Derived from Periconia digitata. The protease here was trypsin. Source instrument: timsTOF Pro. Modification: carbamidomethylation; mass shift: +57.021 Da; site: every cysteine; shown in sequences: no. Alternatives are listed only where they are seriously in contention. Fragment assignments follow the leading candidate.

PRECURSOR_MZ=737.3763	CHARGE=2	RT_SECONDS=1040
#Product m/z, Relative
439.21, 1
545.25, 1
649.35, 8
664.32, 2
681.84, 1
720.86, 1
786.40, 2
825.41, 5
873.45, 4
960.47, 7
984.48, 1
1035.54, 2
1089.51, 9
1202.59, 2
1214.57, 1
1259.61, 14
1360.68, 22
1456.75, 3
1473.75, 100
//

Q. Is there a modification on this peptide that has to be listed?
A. No, none.

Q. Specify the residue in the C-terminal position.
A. Lysine, K.

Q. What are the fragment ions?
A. 439.21 is y3 +YEK; 649.35 is y5 +PL; 786.40 is y6 +H; 873.45 is y7 +S; 960.47 is y8 +S; 1089.51 is y9 +E; 545.25 is y9++; 1202.59 is y10 +L; 1259.61 is y11 +G; 1360.68 is y12 +T; 825.41 is b8; 1035.54 is b10 +PL; 664.32 is b12++ +YE; 1473.75 is prec

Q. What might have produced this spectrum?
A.
1. ITGLESSHPLYEK (confidence 0.99)